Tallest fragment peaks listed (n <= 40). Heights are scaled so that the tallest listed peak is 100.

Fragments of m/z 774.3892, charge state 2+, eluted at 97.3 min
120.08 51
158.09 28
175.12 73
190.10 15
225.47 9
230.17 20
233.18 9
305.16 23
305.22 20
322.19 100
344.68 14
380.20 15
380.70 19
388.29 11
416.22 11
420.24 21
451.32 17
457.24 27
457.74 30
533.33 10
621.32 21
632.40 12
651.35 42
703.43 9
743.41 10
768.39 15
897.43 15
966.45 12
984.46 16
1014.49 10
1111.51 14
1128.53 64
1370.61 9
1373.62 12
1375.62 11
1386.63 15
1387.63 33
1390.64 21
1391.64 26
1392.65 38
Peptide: [TMTpro]-DNSFESLEFR (secure, 99%)
Modifications: a TMTpro tag on the N-terminus
Molecular formula: C62[13C]7H103N15[15N]2O23
Calculated monoisotopic mass: 1546.7588 Da
Mass error: +3.2 ppm
Share of listed intensity explained: 57%
Bonds covered: 8 of 9
Measured neutral mass: 1546.764 Da
Order not fixed by the main ion series: L7-E8
Peak identities: {"120.08": "imm F", "158.09": "y1-NH3", "175.12": "y1", "305.16": "y2-NH3", "305.22": "tag ion", "322.19": "y2", "420.24": "b1", "621.32": "b3", "651.35": "y5", "768.39": "b4", "897.43": "b5", "966.45": "b6-H2O", "984.46": "b6", "1014.49": "y8", "1111.51": "y9-NH3", "1128.53": "y9"}

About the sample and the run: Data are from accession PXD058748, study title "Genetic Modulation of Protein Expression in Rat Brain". The analysed material came from Rattus norvegicus. Recorded for this sample: material: whole brain. The proteins had been digested by trypsin. Mass spectrometer: Orbitrap Fusion. Fragmentation method: HCD.